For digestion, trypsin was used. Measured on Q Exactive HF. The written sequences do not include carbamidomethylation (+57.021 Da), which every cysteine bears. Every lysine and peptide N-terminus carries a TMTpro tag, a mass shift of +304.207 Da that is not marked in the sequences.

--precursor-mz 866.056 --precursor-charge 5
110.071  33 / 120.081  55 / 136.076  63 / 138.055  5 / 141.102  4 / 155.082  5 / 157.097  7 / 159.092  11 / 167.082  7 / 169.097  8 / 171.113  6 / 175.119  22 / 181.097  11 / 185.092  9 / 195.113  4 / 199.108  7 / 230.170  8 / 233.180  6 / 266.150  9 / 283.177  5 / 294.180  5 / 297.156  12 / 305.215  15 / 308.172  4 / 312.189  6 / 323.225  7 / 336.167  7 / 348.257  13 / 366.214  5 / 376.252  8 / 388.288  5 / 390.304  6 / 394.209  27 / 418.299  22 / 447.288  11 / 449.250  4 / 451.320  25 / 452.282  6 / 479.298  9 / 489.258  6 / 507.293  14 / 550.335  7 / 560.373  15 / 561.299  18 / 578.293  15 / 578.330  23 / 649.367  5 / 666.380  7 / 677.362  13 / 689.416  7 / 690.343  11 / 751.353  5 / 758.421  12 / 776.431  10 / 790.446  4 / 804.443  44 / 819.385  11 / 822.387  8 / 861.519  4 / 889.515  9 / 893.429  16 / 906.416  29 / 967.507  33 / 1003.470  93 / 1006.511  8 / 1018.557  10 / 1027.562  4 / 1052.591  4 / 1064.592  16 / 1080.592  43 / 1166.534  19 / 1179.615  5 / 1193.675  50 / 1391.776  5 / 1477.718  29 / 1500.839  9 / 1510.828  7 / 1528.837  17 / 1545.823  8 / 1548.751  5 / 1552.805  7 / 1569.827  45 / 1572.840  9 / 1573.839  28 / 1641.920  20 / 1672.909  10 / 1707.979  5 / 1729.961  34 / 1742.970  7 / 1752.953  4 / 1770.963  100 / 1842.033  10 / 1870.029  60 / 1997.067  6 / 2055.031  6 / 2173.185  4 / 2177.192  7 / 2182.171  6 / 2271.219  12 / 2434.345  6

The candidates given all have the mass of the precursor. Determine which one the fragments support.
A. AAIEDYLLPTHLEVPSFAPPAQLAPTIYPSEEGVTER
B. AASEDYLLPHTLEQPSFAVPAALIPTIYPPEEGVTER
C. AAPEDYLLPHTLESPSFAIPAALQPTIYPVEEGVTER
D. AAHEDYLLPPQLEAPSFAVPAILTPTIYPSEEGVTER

Option A. Matched ions (b and y): 24 for A, 6 for B, 6 for C and 10 for D.

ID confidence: 99%
Fragment ions: 1770.963 b13, 1003.470 y9, 136.076 Imm-Y, 1870.029 b14, 120.081 Imm-F, 1193.675 b8, 804.443 b5, 1080.592 b7, 967.507 b6, 110.071 Imm-H, 1477.718 y13, 906.416 y8, 394.209 internal PPAQ, 578.330 internal PPAQLA, 175.119 y1, 1641.920 b12, 1166.534 y10, 561.299 y5, 1528.837 b11, 578.293 internal PTHLE, 560.373 b3, 305.215 whole tag, 507.293 internal PPAQL, 677.362 internal PTHLEV, 348.257 a1, 297.156 internal PAQ, 819.385 y7, 447.288 b2, 181.097 internal PT-H2O, 690.343 y6, 1842.033 a14, 1018.557 b16-H2O^2+, 266.150 internal APP, 185.092 internal PS, 1500.839 a11, 376.252 b1, 169.097 internal AP, 167.082 internal PS-H2O, 199.108 internal PT, 157.097 internal GV, 689.416 b4, 1742.970 a13, 336.167 internal PTH, 1510.828 b11-H2O, 171.113 internal PT-CO, 2055.031 y19, 1548.751 y14, 1391.776 b10, 1052.591 a7, 449.250 internal LPTH, 141.102 internal AP-CO, 1027.562 b16^2+, 1752.953 b13-H2O, 195.113 internal PP